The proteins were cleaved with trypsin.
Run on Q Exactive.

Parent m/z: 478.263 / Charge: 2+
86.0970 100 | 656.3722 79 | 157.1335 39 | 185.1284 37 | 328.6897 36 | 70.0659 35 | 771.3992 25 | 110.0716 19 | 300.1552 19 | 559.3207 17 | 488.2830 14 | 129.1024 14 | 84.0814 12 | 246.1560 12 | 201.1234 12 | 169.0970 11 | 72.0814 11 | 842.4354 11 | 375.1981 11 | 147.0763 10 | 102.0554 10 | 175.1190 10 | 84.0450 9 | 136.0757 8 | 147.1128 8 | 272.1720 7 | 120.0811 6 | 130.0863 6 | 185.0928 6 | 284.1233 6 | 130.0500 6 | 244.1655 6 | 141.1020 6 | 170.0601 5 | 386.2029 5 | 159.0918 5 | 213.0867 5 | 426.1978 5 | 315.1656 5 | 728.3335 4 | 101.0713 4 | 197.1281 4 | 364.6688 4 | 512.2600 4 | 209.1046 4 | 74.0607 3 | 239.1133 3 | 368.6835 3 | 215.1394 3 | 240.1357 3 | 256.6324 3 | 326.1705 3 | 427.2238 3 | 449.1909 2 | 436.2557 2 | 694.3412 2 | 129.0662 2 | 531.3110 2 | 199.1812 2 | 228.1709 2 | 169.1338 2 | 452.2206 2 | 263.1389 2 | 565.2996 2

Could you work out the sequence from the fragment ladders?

The precursor ion (m/z 478.263, charge 2+) has a neutral mass of 954.511 Da.

y ladder, starting at 19.018 for water plus a proton, read from the C-terminus:
y1 175.1190: +156.1012 = R
y2 246.1560: +71.0370 = A
y3 375.1981: +129.0421 = E
y4 488.2830: +113.0849 = L/I
y5 559.3207: +71.0377 = A
y6 656.3722: +97.0515 = P
y7 771.3992: +115.0270 = D
y8 842.4354: +71.0362 = A
MH+ minus the last y ion: 113.08 = L/I

Take a proton (1.007) as the start and read the b series from the N-terminus:
b2 185.1284: +184.1211 = a gap that fits A + L/I (order open)
b3 300.1552: +115.0268 = D

LADPALEAR matches; calculated mass 954.513 Da. Telling L from I takes more than these masses.

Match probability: 99%
Interpreted peaks: {"86.10": "imm. L/I", "656.37": "y6", "157.13": "a2", "185.13": "b2", "328.69": "y6^2+", "70.07": "imm. P", "771.40": "y7", "300.16": "b3", "559.32": "y5", "488.28": "y4", "246.16": "y2", "169.10": "int. PA", "842.44": "y8", "375.20": "y3", "102.06": "imm. E", "175.12": "y1", "84.05": "imm. E-H2O", "185.09": "int. DP-CO", "284.12": "int. ADP", "141.10": "int. PA-CO", "386.20": "y7^2+", "213.09": "int. DP"}